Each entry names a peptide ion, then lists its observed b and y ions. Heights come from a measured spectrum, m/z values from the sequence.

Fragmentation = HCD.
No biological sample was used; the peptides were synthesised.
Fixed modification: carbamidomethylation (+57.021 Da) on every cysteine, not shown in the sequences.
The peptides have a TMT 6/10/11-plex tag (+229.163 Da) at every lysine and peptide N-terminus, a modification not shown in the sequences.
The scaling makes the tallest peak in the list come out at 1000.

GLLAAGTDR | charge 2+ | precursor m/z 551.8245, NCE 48
175.12; 1000 y1+
287.19; 490 b1+
290.15; 70 y2+
391.19; 20 y3+
400.28; 660 b2+
448.22; 70 y4+
513.36; 570 b3+
519.25; 70 y5+
584.40; 490 b4+
590.29; 90 y6+
655.43; 110 b5+
703.37; 50 y7+
712.46; 80 b6+
816.46; 20 y8+

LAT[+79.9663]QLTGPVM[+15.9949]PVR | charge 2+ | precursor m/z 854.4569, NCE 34
175.12; 420 y1+
274.19; 30 y2+
343.25; 1000 b1+
371.24; 270 y3+
414.29; 660 b2+
518.28; 50 y4+
595.31; 40 b3+
714.40; 60 y6+
723.36; 80 b4+
771.42; 140 y7+
836.45; 210 b5+
872.47; 140 y8+
937.50; 70 b6+
985.55; 100 y9+
994.52; 50 b7+
1113.61; 150 y10+
1190.64; 50 b9+

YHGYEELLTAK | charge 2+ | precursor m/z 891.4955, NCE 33
376.28; 960 y1+
393.23; 1000 b1+
447.31; 470 y2+
504.73; 80 b6++
530.29; 740 b2+
548.36; 760 y3+
587.31; 260 b3+
661.44; 440 y4+
695.38; 610 y10++
750.38; 200 b4+
774.53; 360 y5+
879.42; 310 b5+
903.57; 350 y6+
1008.46; 360 b6+
1032.61; 230 y7+
1121.55; 240 b7+
1195.68; 200 y8+
1234.63; 250 b8+
1252.70; 470 y9+
1389.76; 290 y10+

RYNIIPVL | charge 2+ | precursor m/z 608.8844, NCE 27
328.22; 833 y3+
445.28; 1000 b5++
493.80; 500 b6++
543.34; 1000 b7++
889.55; 667 b5+

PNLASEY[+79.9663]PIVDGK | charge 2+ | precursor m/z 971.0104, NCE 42
376.28; 340 y1+
433.30; 1000 y2+
441.27; 540 b2+
548.32; 250 y3+
554.35; 420 b3+
625.39; 350 b4+
647.39; 140 y4+
712.42; 200 b5+
841.46; 300 b6+
857.53; 260 y6+
1084.49; 80 b7+

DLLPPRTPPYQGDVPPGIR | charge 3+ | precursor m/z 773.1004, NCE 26
175.12; 300 y1+
288.20; 20 y2+
345.20; 340 b1+
442.28; 50 y4+
458.28; 370 b2+
461.29; 190 b6++
511.81; 100 b7++
539.33; 280 y5+
571.37; 720 b3+
599.81; 20 y11++
608.87; 10 b9++
638.40; 850 y6+
648.34; 230 y12++
668.42; 30 b4+
690.40; 70 b10++
698.86; 10 y13++
753.43; 30 y7+
754.43; 70 b11++
776.92; 10 y14++
782.94; 20 b12++
810.45; 100 y8+
825.44; 40 y15++
840.45; 1000 b13++
873.97; 370 y16++
889.99; 230 b14++
930.51; 120 y17++
938.51; 80 y9+
987.04; 230 b16++
1015.55; 60 b17++
1022.62; 20 b7+
1072.09; 60 b18++
1101.57; 50 y10+
1198.62; 110 y11+
1295.67; 220 y12+
1396.72; 70 y13+
1679.90; 30 b13+
1778.96; 10 b14+

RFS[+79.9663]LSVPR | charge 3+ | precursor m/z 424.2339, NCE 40
136.59; 30 y2++
175.12; 530 y1+
186.12; 10 y3++
193.64; 790 b1++
267.17; 120 b2++
272.17; 820 y2+
350.67; 40 b3++
371.24; 230 y3+
458.27; 1000 y4+
533.34; 50 b2+
571.36; 230 y5+

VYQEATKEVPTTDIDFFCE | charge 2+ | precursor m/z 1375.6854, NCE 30
308.09; 160 y2+
329.24; 130 b1+
455.16; 70 y3+
492.30; 60 b2+
602.23; 20 y4+
620.36; 90 b3+
749.40; 110 b4+
753.93; 440 b9++
802.46; 50 b10++
820.44; 80 b5+
830.34; 30 y6+
852.98; 100 b11++
903.51; 70 b12++
921.49; 60 b6+
961.02; 750 b13++
1017.56; 210 b14++
1046.41; 10 y8+
1075.08; 1000 b15++
1148.61; 510 b16++
1222.14; 420 b17++
1244.51; 370 y10+
1278.75; 100 b7+
1302.16; 160 b18++
1343.58; 50 y11+
1407.79; 270 b8+
1506.86; 550 b9+
1704.96; 10 b11+
1829.88; 20 y13+
1921.03; 20 b13+

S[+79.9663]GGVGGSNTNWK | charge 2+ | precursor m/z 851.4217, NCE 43
376.28; 1000 y1+
397.17; 160 b1+
454.19; 80 b2+
511.21; 90 b3+
562.36; 430 y2+
676.40; 160 y3+
777.45; 80 y4+
891.49; 60 y5+
1092.56; 60 y8+